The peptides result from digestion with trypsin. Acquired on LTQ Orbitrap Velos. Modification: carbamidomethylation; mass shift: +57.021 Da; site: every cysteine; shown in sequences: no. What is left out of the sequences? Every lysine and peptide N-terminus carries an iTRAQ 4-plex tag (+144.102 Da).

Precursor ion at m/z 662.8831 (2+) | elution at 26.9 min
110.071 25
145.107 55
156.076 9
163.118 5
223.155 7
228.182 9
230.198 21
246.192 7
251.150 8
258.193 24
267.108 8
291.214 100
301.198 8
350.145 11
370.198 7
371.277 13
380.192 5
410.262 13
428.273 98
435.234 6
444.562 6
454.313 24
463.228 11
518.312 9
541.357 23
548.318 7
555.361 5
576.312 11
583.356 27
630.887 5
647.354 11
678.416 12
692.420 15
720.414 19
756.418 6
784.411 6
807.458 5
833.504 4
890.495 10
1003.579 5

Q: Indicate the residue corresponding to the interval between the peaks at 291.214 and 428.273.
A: The difference is 137.059, which corresponds to histidine (H), residue mass 137.059.

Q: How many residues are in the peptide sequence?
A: 8 residues in total.

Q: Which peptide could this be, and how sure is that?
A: ILM[+15.9949]EHIHK
Match confidence: high

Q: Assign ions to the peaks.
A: 110.071 -> H immonium | 145.107 -> whole tag | 223.155 -> HI-CO internal | 230.198 -> a(1) | 251.150 -> HI internal | 258.193 -> b(1) | 267.108 -> EH internal | 291.214 -> y(1) | 371.277 -> b(2) | 380.192 -> EHI internal | 410.262 -> y(2)-H2O | 428.273 -> y(2) | 454.313 -> b(3)-CH4SO | 518.312 -> b(3) | 541.357 -> y(3) | 583.356 -> b(4)-CH4SO | 630.887 -> precursor-CH4SO^2 | 647.354 -> b(4) | 678.416 -> y(4) | 720.414 -> b(5)-CH4SO | 756.418 -> a(5) | 784.411 -> b(5) | 807.458 -> y(5) | 833.504 -> b(6)-CH4SO | 890.495 -> y(6)-CH4SO | 1003.579 -> y(7)-CH4SO

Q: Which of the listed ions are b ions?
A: b1, b2, b3, b4 and b5.

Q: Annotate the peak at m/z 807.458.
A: Peak at m/z 807.458, assigned y(5): the last 5 residues (EHIHK), charge 1+.

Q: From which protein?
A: Large ribosomal subunit protein eL19 (RPL19, P84098), residues 137 to 144.

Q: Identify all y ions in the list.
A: y1, y2, y3, y4 and y5.